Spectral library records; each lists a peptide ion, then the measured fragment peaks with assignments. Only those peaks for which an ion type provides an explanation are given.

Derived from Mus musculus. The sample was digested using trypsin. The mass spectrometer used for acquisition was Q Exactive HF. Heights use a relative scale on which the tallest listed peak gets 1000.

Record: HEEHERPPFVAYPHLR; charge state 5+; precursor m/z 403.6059
- 120.081 [168] "imm F"
- 136.076 [1000] "imm Y"
- 143.118 [174] "internal VA-CO"
- 158.093 [74] "y1-NH3"
- 171.113 [50] "internal VA"
- 175.119 [439] "y1"
- 207.124 [49] "internal PH-CO"
- 213.135 [112] "y3++"
- 219.150 [49] "internal FV-CO"
- 223.156 [70] "internal HL-CO"
- 235.119 [241] "internal PH"
- 239.114 [131] "a2"
- 247.144 [35] "internal FV"
- 249.099 [81] "b2-H2O"
- 251.151 [96] "internal HL"
- 261.661 [176] "y4++"
- 267.109 [303] "b2"
- 271.177 [71] "y2-NH3"
- 273.457 [52] "b6+++"
- 288.203 [294] "y2"
- 305.807 [135] "b7+++"
- 378.141 [174] "b3-H2O"
- 383.204 [51] "internal ERP"
- 396.152 [81] "b3"
- 401.168 [100] "b6-NH3++"
- 408.236 [77] "y3-NH3"
- 409.681 [138] "b6++"
- 425.262 [315] "y3"
- 458.207 [134] "b7++"
- 505.289 [56] "y4-NH3"
- 522.315 [469] "y4"
- 580.268 [226] "b9++"
- 629.802 [105] "b10++"
- 685.380 [57] "y5"
- 756.416 [111] "y6"
Posterior probability: 0.99

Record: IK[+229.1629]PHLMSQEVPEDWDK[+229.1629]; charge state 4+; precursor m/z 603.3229
- 159.092 [299] "imm W"
- 230.170 [918] "tag ion"
- 246.156 [42] "y2++"
- 330.681 [79] "y3-NH3++"
- 342.129 [233] "internal PED"
- 345.140 [47] "internal SQE"
- 348.203 [97] "internal PHL"
- 353.234 [201] "b4++"
- 376.275 [1000] "y1"
- 409.776 [263] "b5++"
- 471.349 [375] "b2"
- 475.296 [128] "b6++"
- 479.242 [30] "internal PHLM"
- 491.303 [358] "y2"
- 509.806 [59] "b7-H2O++"
- 518.812 [72] "b7++"
- 573.836 [56] "b8-H2O++"
- 582.841 [82] "b8++"
- 647.318 [48] "y14+++"
- 647.364 [87] "b9++"
- 677.382 [183] "y3"
- 705.461 [113] "b4"
- 792.408 [165] "y4"
- 921.450 [64] "y5"
- 1018.504 [64] "y6"
Posterior probability: 0.90

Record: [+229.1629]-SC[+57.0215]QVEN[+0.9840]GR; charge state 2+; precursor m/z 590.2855
- 133.043 [15] "imm C(cam)"
- 157.108 [26] "y1-H2O"
- 158.093 [158] "y1-NH3"
- 175.119 [244] "y1"
- 215.114 [116] "y2-NH3"
- 230.170 [436] "tag ion"
- 232.140 [1000] "y2"
- 289.096 [67] "internal C[+57.0215]Q"
- 289.207 [20] "a1"
- 317.202 [101] "b1"
- 329.157 [43] "y3-H2O"
- 330.140 [53] "y3-NH3"
- 347.167 [206] "y3"
- 388.164 [22] "internal C[+57.0215]QV"
- 449.237 [93] "a2"
- 477.233 [136] "b2"
- 575.281 [14] "y5"
- 577.297 [118] "a3"
- 605.291 [265] "b3"
- 676.365 [56] "a4"
- 704.359 [68] "b4"
- 805.410 [20] "a5"
- 833.401 [72] "b5"
- 948.428 [61] "b6"
Posterior probability: 0.99